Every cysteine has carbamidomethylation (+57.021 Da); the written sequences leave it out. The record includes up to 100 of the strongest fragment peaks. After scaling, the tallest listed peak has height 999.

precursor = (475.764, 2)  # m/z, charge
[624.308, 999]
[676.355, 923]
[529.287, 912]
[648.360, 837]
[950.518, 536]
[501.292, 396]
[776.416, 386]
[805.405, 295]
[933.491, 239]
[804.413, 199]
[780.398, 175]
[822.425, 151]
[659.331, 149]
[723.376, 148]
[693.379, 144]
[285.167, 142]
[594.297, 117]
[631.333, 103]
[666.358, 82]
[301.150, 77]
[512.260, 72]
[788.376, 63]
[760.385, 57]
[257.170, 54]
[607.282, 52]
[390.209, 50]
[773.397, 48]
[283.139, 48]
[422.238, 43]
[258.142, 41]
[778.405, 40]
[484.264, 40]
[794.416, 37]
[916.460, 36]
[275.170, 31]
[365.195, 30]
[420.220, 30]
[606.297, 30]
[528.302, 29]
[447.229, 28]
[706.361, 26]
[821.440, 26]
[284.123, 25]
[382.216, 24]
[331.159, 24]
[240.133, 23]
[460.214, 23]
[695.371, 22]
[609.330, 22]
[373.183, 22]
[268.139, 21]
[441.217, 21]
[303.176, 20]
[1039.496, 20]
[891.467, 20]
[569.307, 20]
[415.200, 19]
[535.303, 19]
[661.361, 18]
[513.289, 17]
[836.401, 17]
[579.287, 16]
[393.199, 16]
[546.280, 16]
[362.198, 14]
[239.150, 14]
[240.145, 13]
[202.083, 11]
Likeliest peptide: RQPFFQK
P(correct): 99%
Next best: nothing close
PTMs: none
Chemical formula: C45H67N13O10
Explained intensity: 59%
Bond coverage: 6 of 6
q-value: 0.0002
Measured neutral mass: 949.513 Da
Matched peaks:
676.355	b5+
529.287	b4+
648.360	a5+
950.518	parent+
501.292	a4+
776.416	a6+
804.413	b6+
659.331	b5-NH3+
285.167	b2+
666.358	y5+
512.260	b4-NH3+
257.170	a2+
422.238	y3+
258.142	y2-NH3+
794.416	y6+
275.170	y2+
365.195	b3-NH3+
382.216	b3+
373.183	int QPF
268.139	b2-NH3+
569.307	y4+

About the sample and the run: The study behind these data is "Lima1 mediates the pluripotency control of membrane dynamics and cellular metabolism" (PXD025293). The biological material was derived from Mus musculus. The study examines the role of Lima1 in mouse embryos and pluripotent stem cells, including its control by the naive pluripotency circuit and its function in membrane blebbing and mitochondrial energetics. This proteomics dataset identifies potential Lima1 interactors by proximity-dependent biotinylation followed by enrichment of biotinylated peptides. Experimental condition: treatment: proximity-dependent biotinylation of Lima1 interactors; extract: anti-biotin antibody enrichment of biotinylated peptides. Cleaved with trypsin. The peptides were measured on timsTOF Pro. The peak lists were processed by MaxQuant, which moves fragments of known charge to their 1+ m/z.